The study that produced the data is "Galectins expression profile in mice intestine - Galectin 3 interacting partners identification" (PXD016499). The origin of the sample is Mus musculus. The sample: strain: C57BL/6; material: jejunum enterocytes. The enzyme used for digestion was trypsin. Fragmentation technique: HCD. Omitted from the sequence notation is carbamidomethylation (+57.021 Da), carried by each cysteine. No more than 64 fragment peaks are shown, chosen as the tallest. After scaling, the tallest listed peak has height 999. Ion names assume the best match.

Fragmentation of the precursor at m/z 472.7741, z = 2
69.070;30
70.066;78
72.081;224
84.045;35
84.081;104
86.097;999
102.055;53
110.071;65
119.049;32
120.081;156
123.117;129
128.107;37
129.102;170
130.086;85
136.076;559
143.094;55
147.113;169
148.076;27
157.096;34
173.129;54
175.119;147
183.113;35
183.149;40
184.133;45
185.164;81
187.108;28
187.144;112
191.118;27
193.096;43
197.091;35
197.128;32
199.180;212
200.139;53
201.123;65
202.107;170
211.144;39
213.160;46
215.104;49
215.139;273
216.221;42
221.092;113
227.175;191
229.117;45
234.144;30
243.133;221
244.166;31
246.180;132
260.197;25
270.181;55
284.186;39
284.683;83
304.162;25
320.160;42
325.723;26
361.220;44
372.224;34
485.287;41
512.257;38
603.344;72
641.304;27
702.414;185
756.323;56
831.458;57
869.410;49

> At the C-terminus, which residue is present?
Arginine, i.e. R.

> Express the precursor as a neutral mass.
From (m/z − 1.00728) × 2 we get 943.534 Da.

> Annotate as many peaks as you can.
72.081 Imm-V
84.045 Imm-E-H2O
86.097 Imm-L/I
102.055 Imm-E
175.119 y1
215.139 a2
243.133 b2
361.220 y3
603.344 y5
702.414 y6
831.458 y7

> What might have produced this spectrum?
IEVELSVR (confidence 99%)

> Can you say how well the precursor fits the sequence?
Calculation gives m/z 472.7742, hence an error of -0.2 ppm.

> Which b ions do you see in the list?
b2.

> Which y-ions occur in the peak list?
y1, y3, y5, y6 and y7.